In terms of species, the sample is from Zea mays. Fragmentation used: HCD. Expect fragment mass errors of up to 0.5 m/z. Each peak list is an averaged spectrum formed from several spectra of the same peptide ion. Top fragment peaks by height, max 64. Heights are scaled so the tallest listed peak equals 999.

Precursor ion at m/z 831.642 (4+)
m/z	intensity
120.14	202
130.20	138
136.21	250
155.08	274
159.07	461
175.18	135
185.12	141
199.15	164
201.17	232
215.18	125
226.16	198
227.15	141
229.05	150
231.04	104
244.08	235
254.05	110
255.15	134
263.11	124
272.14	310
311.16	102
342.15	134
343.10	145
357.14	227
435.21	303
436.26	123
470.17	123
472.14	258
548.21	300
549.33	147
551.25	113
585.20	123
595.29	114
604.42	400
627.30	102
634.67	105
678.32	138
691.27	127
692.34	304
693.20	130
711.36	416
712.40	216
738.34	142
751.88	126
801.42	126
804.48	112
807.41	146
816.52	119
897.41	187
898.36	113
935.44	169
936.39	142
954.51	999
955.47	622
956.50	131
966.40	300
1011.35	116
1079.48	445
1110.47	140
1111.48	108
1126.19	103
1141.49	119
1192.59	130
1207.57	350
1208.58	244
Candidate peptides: {"IEQAHVEQWM(+15.99)DFAATEVDPGVGWYLYPR": 0.85, "IEQAHVEQW(+15.99)MDFAATEVDPGVGWYLYPR": 0.15}
Modifications: oxidation on M10
Calculated mass: 3322.5393 Da
Share of listed intensity explained: 56%
Bond coverage: 15 of 27
Peaks accounted for (best match): immonium F at 120.14; immonium W at 159.07; y1 at 175.18; a2 at 215.18; y2-NH3 at 255.15; y2 at 272.14; a3 at 343.10; y3 at 435.21; y3 isotope at 436.26; y4 at 548.21; y4 isotope at 549.33; a5 at 551.25; y10++ at 604.42; b10++ at 634.67; b6 at 678.32; b11++ at 692.34; y5 at 711.36; y5 isotope at 712.40; b13++ at 801.42; b7 at 807.41; y6 at 897.41; y6 isotope at 898.36; b8 at 935.44; y7 at 954.51; y7 isotope at 955.47; y9 at 1110.47; y9 isotope at 1111.48; y10 at 1207.57; y10 isotope at 1208.58